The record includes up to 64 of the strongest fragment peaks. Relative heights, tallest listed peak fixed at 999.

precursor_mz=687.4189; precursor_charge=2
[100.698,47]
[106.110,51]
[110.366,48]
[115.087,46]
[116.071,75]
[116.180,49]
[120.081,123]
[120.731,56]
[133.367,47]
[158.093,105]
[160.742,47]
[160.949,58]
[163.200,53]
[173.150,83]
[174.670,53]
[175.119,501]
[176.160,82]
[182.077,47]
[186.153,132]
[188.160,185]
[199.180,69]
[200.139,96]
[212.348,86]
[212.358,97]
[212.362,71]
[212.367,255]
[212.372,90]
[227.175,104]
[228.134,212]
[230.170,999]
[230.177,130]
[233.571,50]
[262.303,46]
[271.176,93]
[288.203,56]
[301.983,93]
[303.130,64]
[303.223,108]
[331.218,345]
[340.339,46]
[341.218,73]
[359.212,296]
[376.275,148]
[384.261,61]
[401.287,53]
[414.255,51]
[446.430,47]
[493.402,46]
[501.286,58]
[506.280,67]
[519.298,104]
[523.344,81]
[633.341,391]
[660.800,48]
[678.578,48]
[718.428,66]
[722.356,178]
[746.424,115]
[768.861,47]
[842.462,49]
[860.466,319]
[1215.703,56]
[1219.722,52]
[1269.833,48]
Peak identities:
175.12,y1+ +R
288.20,y2+ +I
401.29,y3+ +L
331.22,b1+ +[TMT6plex]-T
519.30,b3+ +TS
633.34,b4+ +N
746.42,b5+ +I
860.47,b6+ +N
158.09,y1-NH3+
271.18,y2-NH3+
384.26,y3-NH3+
414.26,b2-H2O+
501.29,b3-H2O+
842.46,b6-H2O+
303.22,a1+
718.43,a5+
303.13,internal TSN
341.22,internal INI
230.17,whole tag
Matches:
  [TMT6plex]-TTSNINILIR (confidence 0.99)
Molecular formula: C57[13C]4H109N16[15N]O18
Precursor mass error: -0.6 ppm
Bond coverage: 8 of 9
Measured neutral mass: 1372.823 Da

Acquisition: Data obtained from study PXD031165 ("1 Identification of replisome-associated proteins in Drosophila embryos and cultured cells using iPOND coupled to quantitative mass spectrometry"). Organism of origin: Drosophila melanogaster. Experimental condition: material: whole embryos; time: 3-5 h after egg laying (post-MZT); extract: iPOND streptavidin pull-down of EdU-labelled nascent chromatin; multiplexed conditions: EdU pulse and thymidine chase replicates. The digesting enzyme was trypsin. For these spectra the fragmentation method was HCD.